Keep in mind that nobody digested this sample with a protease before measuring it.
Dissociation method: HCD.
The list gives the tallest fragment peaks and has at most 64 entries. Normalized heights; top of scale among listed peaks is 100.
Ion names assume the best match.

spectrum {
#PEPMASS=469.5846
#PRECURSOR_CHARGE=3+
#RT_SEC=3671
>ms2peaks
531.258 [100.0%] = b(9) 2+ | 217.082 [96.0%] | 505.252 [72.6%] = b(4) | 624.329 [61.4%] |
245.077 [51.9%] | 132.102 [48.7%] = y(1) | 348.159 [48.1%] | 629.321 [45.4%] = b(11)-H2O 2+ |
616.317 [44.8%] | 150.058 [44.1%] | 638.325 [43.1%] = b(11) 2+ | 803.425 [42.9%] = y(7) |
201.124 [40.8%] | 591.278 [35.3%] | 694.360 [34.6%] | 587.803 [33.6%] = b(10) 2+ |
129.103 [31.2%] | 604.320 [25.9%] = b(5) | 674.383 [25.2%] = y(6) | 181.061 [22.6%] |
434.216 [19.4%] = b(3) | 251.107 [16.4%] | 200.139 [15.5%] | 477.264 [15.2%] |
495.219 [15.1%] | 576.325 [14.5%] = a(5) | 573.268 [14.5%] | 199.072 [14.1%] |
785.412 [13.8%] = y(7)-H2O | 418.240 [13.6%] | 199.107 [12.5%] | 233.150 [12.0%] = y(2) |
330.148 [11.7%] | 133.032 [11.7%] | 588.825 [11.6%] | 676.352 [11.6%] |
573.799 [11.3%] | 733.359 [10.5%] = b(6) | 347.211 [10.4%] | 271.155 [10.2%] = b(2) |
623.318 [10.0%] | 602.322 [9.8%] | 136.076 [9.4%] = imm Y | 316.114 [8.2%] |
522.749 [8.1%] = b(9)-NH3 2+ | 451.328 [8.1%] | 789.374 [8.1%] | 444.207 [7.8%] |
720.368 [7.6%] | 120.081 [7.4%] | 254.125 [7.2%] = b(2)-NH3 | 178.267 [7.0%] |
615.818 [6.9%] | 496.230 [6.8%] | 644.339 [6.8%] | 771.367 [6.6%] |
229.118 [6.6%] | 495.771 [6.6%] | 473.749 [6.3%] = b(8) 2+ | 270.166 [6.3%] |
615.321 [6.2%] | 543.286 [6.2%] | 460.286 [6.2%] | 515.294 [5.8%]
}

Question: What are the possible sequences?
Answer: NRYAVEGRDLTL - very strong, 99%
Likely also present: DEAKFPTM (2+, m/z 469.72): y(1) at 150.058; b(2) at 245.077; y(2) at 251.107; b(3) at 316.114; y(3) at 348.159; b(4) at 444.207; b(5) at 591.278; y(5) at 623.318; y(6) at 694.360; b(7) at 789.374